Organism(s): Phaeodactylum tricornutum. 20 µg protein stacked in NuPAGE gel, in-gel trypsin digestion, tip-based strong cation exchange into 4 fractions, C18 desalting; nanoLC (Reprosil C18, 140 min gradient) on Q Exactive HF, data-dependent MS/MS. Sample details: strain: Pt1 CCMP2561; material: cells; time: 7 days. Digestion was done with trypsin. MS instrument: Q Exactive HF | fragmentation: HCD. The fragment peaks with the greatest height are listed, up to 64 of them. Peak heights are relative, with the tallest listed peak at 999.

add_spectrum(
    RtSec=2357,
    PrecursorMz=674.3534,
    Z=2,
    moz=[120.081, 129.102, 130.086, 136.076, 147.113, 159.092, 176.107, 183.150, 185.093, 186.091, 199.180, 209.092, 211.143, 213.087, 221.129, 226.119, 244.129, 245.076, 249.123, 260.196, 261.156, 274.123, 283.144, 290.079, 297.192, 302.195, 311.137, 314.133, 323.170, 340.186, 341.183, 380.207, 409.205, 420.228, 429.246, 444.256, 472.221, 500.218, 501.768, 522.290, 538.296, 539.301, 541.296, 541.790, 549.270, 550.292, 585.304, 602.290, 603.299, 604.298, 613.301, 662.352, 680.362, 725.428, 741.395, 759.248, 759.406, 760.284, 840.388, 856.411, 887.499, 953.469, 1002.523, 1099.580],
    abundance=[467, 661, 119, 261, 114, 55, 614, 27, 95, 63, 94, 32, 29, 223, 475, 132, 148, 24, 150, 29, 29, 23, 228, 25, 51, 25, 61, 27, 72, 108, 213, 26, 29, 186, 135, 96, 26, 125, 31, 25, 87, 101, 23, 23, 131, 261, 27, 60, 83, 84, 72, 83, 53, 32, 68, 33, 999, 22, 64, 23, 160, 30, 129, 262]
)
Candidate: FTPDKPLEC(cam)LK
Confidence in the match: 99%
Not ruled out: none
Mods: carbamidomethylation on C9; Elemental formula: C61H98N14O18S; Explained intensity: 69%; Cleavages seen: 9 of 10; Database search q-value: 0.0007; Protein match: sulfate adenylyltransferase (PHATRDRAFT_42282, B7GA44); Species: Phaeodactylum tricornutum
Matched peaks:
120.081: imm. F
129.102: y1-H2O
130.086: y1-NH3
147.113: y1
183.150: int. PL-CO
185.093: int. PD-CO
211.143: int. PL
213.087: int. PD
221.129: a2
244.129: int. DK
249.123: b2
260.196: y2
274.123: int. C(cam)L
290.079: int. EC(cam)
314.133: int. TPD
323.170: y5-NH3++
340.186: int. PLE
341.183: int. PDK
380.207: y6++
420.228: y3
444.256: y7++
500.218: int. PLEC(cam)
501.768: y8++
549.270: y4
550.292: y9++
613.301: int. PLEC(cam)L
662.352: y5
680.362: int. PDKPLE
741.395: y6-H2O
759.406: y6
887.499: y7
1002.523: y8
1099.580: y9